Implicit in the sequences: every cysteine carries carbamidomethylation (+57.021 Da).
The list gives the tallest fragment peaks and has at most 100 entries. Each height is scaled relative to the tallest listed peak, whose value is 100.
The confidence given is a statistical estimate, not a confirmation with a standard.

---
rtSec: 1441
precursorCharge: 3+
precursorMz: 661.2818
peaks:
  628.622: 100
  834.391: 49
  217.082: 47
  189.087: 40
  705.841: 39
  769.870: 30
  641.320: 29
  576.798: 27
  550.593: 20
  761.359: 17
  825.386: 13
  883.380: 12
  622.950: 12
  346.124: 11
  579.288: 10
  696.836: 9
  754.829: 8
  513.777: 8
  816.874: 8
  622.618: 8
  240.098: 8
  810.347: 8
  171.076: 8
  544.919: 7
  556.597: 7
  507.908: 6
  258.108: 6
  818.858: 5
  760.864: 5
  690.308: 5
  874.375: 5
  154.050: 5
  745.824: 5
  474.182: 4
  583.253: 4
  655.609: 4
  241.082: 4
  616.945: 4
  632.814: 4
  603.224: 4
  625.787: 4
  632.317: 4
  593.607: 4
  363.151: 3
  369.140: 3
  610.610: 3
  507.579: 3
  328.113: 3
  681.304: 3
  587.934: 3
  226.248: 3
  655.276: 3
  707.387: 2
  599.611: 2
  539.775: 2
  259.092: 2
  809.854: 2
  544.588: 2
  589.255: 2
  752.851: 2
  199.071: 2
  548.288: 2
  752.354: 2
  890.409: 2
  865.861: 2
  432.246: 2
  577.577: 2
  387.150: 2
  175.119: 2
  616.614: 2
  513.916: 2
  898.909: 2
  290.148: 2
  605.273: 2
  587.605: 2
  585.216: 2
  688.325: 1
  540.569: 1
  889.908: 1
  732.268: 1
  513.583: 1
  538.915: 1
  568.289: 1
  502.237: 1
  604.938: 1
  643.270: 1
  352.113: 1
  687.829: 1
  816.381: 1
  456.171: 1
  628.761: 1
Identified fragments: 175.119 is y(1), 579.288 is y(5), 290.148 is y(5)^2+, 707.387 is y(6), 432.246 is y(7)^2+, 513.777 is y(8)^2+, 625.787 is y(10)^2+, 690.308 is y(11)^2+, 754.829 is y(12)^2+, 818.858 is y(13)^2+, 883.380 is y(14)^2+, 589.255 is y(14)^3+, 217.082 is b(2), 346.124 is b(3), 474.182 is b(4), 603.224 is b(5), 732.268 is b(6), 548.288 is y(9)-H3PO4^2+, 576.798 is y(10)-H3PO4^2+, 641.320 is y(11)-H3PO4^2+, 681.304 is y(11)-H2O^2+, 705.841 is y(12)-H3PO4^2+, 745.824 is y(12)-H2O^2+, 769.870 is y(13)-H3PO4^2+, 809.854 is y(13)-H2O^2+, 810.347 is y(13)-NH3^2+, 834.391 is y(14)-H3PO4^2+, 874.375 is y(14)-H2O^2+, 898.909 is y(15)-H3PO4^2+, 199.071 is b(2)-H2O, 328.113 is b(3)-H2O, 456.171 is b(4)-H2O, 585.216 is b(5)-H2O, 189.087 is a(2), 628.622 is precursor-H3PO4^3+, 655.276 is precursor-H2O^3+, 655.609 is precursor-NH3^3+, 240.098 is EQ-H2O internal, 241.082 is EE-H2O internal, 258.108 is EQ internal, 259.092 is EE internal, 369.140 is EEQ-H2O internal, 387.150 is EEQ internal
Sequence: SEEQEEGS[+79.9663]YRKPSYGR [near certain, 99%]
Error: +1.1 ppm
Intensity explained: 72%
Cleavages seen: 10 of 15
Protein: Uncharacterized protein At5g39570 (At5g39570, Q9FKA5)
Taxon: Arabidopsis thaliana

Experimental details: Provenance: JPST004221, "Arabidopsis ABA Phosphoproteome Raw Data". Material from Arabidopsis thaliana was analysed. The study tracks how the Arabidopsis phosphoproteome responds to abscisic acid over time in shoots and roots. Two-week-old wild-type Col-0 seedlings were treated with 50 µM ABA for 0, 15, 30 and 90 min, with three independent biological replicates per condition. Phosphopeptides enriched by HAMMOC (hydroxy acid-modified metal oxide chromatography); label-free quantification by data-dependent acquisition on a Q Exactive. The proteins underwent trypsin digestion. Acquired on Q Exactive with HCD.